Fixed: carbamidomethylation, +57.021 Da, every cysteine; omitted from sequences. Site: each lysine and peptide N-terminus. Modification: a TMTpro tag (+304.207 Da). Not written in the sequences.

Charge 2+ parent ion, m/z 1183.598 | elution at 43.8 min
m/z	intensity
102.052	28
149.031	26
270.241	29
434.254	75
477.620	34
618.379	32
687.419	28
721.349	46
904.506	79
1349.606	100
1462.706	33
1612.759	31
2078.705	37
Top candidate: ELASQALPWESESAETTGR, 0.90
Modifications: only the fixed ones
Formula: C95[13C]7H161N25[15N]2O37
Share of listed intensity explained: 63%
Neutral mass: 2365.181 Da
Peak labels: 1349.606 -> y12; 904.506 -> b6; 434.254 -> b1; 721.349 -> y7; 1462.706 -> y13; 618.379 -> b3

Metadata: Sample from Mus musculus. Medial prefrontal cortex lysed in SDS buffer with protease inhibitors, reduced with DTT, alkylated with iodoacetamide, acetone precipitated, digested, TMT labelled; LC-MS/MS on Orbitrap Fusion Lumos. Experimental condition: material: medial prefrontal cortex. Cleaved with trypsin. Run on Orbitrap Fusion Lumos.